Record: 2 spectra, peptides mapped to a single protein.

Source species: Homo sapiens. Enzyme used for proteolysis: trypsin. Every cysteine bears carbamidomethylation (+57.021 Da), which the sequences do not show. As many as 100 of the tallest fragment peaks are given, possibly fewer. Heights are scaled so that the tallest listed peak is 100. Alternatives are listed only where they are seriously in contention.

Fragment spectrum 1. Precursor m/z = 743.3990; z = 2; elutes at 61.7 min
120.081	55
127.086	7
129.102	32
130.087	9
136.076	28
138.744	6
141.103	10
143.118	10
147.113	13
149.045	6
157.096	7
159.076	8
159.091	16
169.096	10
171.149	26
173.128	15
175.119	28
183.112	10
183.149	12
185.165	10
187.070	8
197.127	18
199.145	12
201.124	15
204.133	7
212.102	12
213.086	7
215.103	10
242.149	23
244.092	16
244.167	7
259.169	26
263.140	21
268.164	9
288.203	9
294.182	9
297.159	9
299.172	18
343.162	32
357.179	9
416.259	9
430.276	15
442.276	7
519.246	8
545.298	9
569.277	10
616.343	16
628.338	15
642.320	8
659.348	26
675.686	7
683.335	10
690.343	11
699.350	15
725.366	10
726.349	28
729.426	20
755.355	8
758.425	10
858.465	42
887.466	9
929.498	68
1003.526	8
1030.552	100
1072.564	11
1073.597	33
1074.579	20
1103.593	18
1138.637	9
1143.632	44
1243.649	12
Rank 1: VDQLTAQ(deam)LADLAAR
Match confidence: 0.99
Ion assignments: 1030.552 [y10], 929.498 [y9], 1143.632 [y11], 858.465 [y8], 343.162 [b3], 175.119 [y1], 729.426 [y7], 616.343 [y6], 430.276 [y4], 628.338 [b6], 215.103 [b2], 357.179 [DQL internal], 545.298 [y5]

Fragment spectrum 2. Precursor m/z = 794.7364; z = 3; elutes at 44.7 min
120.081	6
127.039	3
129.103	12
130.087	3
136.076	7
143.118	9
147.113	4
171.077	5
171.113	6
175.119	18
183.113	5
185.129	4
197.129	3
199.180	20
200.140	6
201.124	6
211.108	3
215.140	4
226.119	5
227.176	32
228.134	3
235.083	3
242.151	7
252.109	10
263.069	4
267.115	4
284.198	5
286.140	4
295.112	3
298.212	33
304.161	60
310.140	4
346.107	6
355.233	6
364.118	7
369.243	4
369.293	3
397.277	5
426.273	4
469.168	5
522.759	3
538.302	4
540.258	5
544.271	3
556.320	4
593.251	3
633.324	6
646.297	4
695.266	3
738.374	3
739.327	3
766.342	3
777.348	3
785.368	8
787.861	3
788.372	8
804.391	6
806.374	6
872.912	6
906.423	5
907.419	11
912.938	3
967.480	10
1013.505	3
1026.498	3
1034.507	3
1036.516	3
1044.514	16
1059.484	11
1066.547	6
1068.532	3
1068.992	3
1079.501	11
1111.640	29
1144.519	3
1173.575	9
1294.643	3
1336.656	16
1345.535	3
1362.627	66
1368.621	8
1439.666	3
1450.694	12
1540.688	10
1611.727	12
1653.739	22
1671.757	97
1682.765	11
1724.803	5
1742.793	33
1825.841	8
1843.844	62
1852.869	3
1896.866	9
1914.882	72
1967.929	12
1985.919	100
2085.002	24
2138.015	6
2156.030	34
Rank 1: LLAVAATAPPDAPN(deam)REEVFDER
Match confidence: 0.98
Ion assignments: 1985.919 [y18], 1671.757 [y14], 1914.882 [y17], 1362.627 [y11], 1843.844 [y16], 304.161 [y2], 2156.030 [y20], 1742.793 [y15], 298.212 [b3], 227.176 [b2], 2085.002 [y19], 1653.739 [y14-H2O], 199.180 [a2], 175.119 [y1], 1079.501 [y8], 1896.866 [y17-H2O], 143.118 [AV-CO internal], 1825.841 [y16-H2O], 242.151 [AVA internal], 120.081 [Imm-F], 171.113 [AV internal], 2138.015 [y20-H2O], 355.233 [LAVA internal], 284.198 [LAV internal], 397.277 [b4], 540.258 [y8++], 185.129 [LA internal], 646.297 [y10++], 310.140 [PPD internal], 787.861 [y13++], 739.327 [y12++], 777.348 [y6-NH3], 593.251 [PPDAPN(deam) internal]

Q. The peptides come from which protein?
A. Vinculin (VCL, P18206).

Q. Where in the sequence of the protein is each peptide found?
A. VDQLTAQLADLAAR (548-561), LLAVAATAPPDAPNREEVFDER (608-629).

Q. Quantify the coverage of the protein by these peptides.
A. Coverage = 36/1134 residues = 3%.